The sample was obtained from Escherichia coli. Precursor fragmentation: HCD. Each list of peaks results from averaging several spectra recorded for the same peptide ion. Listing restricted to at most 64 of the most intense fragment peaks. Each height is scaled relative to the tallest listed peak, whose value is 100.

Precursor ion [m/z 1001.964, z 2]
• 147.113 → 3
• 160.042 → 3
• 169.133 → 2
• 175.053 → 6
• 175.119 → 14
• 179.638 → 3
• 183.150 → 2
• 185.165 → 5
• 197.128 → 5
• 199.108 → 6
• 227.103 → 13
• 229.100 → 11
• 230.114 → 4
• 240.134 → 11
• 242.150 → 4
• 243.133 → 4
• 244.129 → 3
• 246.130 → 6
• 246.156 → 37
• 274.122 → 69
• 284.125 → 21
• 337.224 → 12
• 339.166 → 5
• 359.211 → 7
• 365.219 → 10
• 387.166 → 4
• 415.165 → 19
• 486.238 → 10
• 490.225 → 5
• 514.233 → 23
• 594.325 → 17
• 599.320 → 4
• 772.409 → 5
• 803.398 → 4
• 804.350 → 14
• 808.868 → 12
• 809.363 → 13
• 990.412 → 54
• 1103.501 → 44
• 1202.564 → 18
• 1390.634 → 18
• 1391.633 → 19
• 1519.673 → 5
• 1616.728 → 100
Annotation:
175.119 y1
246.156 y2
490.225 y4
804.350 y7
990.412 y9
1103.501 y10
1202.564 y11
1390.634 y13
1519.673 y14
1616.728 y15
808.868 y15²⁺
175.053 b2
274.122 b3
246.130 a3
199.108 int(PE-CO)
227.103 int(PE)
284.125 int(PEG)
415.165 int(PEGM)
514.233 int(PEGMV)
809.363 y15²⁺ isotope
1391.633 y13 isotope
Matches:
#1 ACVIPEGMVIGENAEEDAR - very strong
Mods: none | Calculated mass: 2001.9136 Da | Order not fixed by the main ion series: A1-C2, G7-M8, G11-E12, N13-E15, E16-D17